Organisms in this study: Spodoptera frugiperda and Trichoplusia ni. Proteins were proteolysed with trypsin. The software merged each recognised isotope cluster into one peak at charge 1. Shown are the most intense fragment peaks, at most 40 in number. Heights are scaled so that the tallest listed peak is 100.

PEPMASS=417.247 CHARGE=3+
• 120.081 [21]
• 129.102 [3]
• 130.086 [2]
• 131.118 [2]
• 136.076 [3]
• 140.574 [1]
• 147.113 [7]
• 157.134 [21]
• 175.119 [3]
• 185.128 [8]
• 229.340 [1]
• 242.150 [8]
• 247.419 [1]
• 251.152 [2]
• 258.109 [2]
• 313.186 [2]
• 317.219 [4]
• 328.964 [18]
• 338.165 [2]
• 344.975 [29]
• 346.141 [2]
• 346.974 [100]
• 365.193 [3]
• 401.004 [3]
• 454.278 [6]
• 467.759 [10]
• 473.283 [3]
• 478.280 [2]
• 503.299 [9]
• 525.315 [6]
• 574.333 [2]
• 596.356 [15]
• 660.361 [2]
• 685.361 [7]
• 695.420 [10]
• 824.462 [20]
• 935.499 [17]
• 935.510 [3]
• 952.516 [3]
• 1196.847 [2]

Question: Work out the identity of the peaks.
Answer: {"129.102": "y1-H2O", "130.086": "y1-NH3", "147.113": "y1", "157.134": "a2", "185.128": "b2", "242.150": "int(VAA)", "313.186": "int(ALQ)", "317.219": "y3", "454.278": "y4", "467.759": "y9-H2O^2", "525.315": "y5", "596.356": "y6", "695.420": "y7", "824.462": "y8", "935.499": "y9-NH3", "952.516": "y9"}

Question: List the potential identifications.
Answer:
#1 IALQEVAAHGLK - confident

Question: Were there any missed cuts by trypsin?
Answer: Zero missed sites.

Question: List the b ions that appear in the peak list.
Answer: b2.

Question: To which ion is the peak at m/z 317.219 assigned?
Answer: Ion y3 is the peak at m/z 317.219: the last 3 residues (GLK), charge 1+.

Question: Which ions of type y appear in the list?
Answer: y1, y3, y4, y5, y6, y7, y8 and y9.